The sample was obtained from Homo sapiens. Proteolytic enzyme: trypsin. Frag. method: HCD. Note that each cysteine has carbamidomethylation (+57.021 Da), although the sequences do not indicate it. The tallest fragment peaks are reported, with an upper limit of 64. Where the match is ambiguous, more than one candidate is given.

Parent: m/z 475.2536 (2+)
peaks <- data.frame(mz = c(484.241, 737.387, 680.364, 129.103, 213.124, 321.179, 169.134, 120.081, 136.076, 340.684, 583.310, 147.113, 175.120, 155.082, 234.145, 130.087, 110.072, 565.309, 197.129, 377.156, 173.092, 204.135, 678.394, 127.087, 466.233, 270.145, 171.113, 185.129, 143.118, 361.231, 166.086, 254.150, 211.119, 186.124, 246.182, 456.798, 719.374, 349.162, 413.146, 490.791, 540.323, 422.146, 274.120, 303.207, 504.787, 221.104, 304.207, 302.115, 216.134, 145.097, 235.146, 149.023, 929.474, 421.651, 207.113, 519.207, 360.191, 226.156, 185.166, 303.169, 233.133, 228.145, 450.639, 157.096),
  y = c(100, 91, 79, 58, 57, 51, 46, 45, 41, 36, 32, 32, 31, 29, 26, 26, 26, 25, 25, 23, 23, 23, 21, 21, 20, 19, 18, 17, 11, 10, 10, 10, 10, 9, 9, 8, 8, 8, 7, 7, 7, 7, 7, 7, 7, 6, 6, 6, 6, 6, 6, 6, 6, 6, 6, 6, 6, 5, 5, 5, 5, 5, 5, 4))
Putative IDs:
  [+42.0106]-GIGPVYSSK (prob. 0.99)
Matched intensity: 67%
Backbone bonds with an ion: 7 of 8
Protein's organism: Homo sapiens
Observed mass: 948.493 Da
Peak assignments:
ion	m/z
y(4)	484.24
y(7)	737.39
y(6)	680.36
y(1)-H2O	129.10
b(2)	213.12
y(3)	321.18
PV-CO internal	169.13
imm Y	136.08
y(6)++	340.68
y(5)	583.31
y(1)	147.11
GP internal	155.08
y(2)	234.15
y(1)-NH3	130.09
PV internal	197.13
GP-CO internal	127.09
y(4)-H2O	466.23
b(3)	270.15
IG internal	171.11
a(2)	185.13
IG-CO internal	143.12
GPV internal	254.15
y(7)-H2O	719.37
y(2)-H2O	216.13
y(7)-H2O++	360.19
y(3)-H2O	303.17